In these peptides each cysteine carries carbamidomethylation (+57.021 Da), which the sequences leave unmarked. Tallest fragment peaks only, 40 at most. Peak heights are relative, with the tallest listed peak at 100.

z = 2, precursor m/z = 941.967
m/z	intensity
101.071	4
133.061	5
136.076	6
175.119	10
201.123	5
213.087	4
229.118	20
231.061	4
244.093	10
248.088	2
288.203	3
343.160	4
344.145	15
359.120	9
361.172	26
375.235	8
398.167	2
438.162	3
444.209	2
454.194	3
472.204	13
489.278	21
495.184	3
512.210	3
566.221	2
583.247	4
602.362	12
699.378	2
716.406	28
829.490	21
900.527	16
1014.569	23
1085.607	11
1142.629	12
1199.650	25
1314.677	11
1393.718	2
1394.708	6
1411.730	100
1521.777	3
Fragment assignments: y1 (175.119); y2 (288.203); y3 (375.235); y4 (489.278); y5 (602.362); y6 (716.406); y7 (829.490); y8 (900.527); y9 (1014.569); y10 (1085.607); y11 (1142.629); y12 (1199.650); y13 (1314.677); y14 (1411.730); b2 (229.118); b3 (344.145); b4 (472.204); y6-NH3 (699.378); y14-H2O (1393.718); y14-NH3 (1394.708); y15-H2O (1521.777); b4-H2O (454.194); a2 (201.123); a4 (444.209); internal PD (213.087); internal DD (231.061); internal DQ (244.093); internal DDQ (359.120); internal QPDG (398.167); internal PDGGAN (512.210); immonium Q (101.071)
Best match: IDDQPDGGANALNINSLR (99%)
Molecular formula: C77H127N25O30
Monoisotopic mass: 1881.9181 Da
Explained intensity: 88%
Cleavages seen: 16 of 17
Neutral mass: 1881.919 Da
Order taken from the database: I1-D2

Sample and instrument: The sample was sourced from Nicotiana benthamiana. Sample conditions: material: leaf; extract: streptavidin-enriched biotinylated proteins; treatment: biotin labelling; method: Q Exactive HF, top7; pooled peak list. enzyme=trypsin. Multiply charged fragments may be listed at their singly charged m/z, since the data were charge-deconvoluted.